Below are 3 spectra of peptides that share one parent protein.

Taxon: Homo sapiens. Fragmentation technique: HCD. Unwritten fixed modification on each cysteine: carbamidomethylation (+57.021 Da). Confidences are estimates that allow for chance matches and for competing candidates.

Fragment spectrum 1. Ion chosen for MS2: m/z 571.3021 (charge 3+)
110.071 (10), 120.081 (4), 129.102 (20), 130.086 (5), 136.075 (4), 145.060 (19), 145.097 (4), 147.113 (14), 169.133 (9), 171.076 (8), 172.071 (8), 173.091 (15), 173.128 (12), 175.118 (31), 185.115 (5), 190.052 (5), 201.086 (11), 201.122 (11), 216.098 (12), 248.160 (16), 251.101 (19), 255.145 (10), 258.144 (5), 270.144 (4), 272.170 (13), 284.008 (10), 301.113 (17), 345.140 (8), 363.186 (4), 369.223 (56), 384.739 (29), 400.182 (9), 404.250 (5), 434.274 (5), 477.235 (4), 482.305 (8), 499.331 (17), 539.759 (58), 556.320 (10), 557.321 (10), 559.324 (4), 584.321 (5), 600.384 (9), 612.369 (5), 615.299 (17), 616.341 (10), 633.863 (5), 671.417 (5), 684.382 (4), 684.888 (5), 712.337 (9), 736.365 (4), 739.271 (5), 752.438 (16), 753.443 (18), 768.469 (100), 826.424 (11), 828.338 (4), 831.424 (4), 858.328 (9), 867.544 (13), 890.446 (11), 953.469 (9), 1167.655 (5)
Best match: SGAETVNGEVPATPVKR
Probability: 99%
Alternative assignments: none close
Fragment annotation:
- 175.12: y1
- 499.33: y4
- 600.38: y5
- 671.42: y6
- 768.47: y7
- 384.74: y7^2
- 867.54: y8
- 434.27: y8^2
- 1167.66: y11
- 584.32: y11^2
- 633.86: y12^2
- 684.38: y13^2
- 145.06: b2
- 216.10: b3
- 345.14: b4
- 482.31: y4-NH3
- 828.34: b9-NH3
- 270.14: int. PAT
- 301.11: int. NGE
- 400.18: int. VNGE
- 684.89: y13^2 isotope

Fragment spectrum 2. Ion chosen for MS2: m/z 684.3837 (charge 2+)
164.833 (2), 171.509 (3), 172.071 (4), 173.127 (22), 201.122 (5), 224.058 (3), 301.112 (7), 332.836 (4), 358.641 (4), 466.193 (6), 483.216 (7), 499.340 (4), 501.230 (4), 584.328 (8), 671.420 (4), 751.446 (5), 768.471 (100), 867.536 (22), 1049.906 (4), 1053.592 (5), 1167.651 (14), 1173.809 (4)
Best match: TVNGEVPATPVKR
Probability: 99%
Alternative assignments: none close
Fragment annotation:
- 499.34: y4
- 671.42: y6
- 768.47: y7
- 867.54: y8
- 1053.59: y10
- 1167.65: y11
- 584.33: y11^2
- 201.12: b2
- 501.23: b5
- 751.45: y7-NH3
- 483.22: b5-H2O
- 173.13: a2
- 172.07: int. NG
- 301.11: int. NGE

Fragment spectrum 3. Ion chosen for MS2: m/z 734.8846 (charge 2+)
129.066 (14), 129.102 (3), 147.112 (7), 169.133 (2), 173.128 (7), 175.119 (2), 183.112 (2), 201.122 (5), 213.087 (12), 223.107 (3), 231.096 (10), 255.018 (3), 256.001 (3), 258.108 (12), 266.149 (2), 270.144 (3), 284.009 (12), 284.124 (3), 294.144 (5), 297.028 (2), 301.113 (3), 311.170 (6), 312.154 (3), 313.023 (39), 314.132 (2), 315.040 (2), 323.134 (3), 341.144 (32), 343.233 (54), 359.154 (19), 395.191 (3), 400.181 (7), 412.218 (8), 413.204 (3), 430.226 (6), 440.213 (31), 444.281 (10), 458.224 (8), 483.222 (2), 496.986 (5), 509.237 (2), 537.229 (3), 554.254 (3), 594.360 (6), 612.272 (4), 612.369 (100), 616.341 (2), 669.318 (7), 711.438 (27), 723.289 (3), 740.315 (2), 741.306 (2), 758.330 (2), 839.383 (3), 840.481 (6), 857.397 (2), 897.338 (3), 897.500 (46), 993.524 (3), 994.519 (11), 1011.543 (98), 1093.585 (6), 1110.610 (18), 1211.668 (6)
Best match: GAETVNGEVPATPVK
Probability: 99%
Alternative assignments: none close
Fragment annotation:
- 147.11: y1
- 343.23: y3
- 444.28: y4
- 612.37: y6
- 711.44: y7
- 840.48: y8
- 897.50: y9
- 1011.54: y10
- 1110.61: y11
- 1211.67: y12
- 129.07: b2
- 258.11: b3
- 359.15: b4
- 458.22: b5
- 758.33: b8
- 857.40: b9
- 129.10: y1-H2O
- 594.36: y6-H2O
- 993.52: y10-H2O
- 994.52: y10-NH3
- 1093.59: y11-NH3
- 341.14: b4-H2O
- 440.21: b5-H2O
- 554.25: b6-H2O
- 740.32: b8-H2O
- 741.31: b8-NH3
- 839.38: b9-H2O
- 430.23: a5
- 173.13: int. TV-CO
- 183.11: int. TV-H2O
- 201.12: int. TV
- 213.09: int. ET-H2O
- 231.10: int. ET
- 270.14: int. PAT
- 301.11: int. NGE
- 400.18: int. VNGE

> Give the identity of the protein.
RELT-like protein 1 (RELL1, Q8IUW5).

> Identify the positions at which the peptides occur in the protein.
SGAETVNGEVPATPVKR (249-265), GAETVNGEVPATPVK (250-264), TVNGEVPATPVKR (253-265).

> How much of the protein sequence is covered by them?
Coverage by residue: 17 of 271 (6%).